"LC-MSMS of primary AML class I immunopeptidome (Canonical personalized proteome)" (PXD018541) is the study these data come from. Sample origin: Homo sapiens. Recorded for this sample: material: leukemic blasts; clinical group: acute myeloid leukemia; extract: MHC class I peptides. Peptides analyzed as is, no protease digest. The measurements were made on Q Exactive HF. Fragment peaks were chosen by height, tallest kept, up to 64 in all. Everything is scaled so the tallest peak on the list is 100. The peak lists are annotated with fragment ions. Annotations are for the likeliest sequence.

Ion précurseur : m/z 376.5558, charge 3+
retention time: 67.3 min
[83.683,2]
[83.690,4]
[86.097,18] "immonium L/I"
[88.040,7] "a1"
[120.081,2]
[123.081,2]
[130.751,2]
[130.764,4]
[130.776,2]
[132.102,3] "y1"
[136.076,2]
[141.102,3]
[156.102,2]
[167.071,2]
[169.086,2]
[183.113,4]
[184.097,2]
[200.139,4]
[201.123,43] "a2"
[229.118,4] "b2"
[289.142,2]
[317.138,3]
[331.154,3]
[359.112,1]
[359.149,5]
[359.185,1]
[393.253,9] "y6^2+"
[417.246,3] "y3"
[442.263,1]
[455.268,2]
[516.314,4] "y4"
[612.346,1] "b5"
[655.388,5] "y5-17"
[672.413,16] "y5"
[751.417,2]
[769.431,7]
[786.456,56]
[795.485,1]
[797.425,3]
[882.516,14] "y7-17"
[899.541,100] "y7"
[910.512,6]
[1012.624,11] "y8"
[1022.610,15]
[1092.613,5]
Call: DLNIRVERL
Confidence: high, 99%
Mods: none
Molecular formula: C48H86N16O15
Calculated monoisotopic mass: 1126.6459 Da
Precursor error: -0.3 ppm
Explained intensity: 61%
Bonds covered: 7 of 8
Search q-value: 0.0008
Protein match: UBX domain-containing protein 4 (UBXN4, Q92575)
Position in protein: 194-202
Measured neutral mass: 1126.646 Da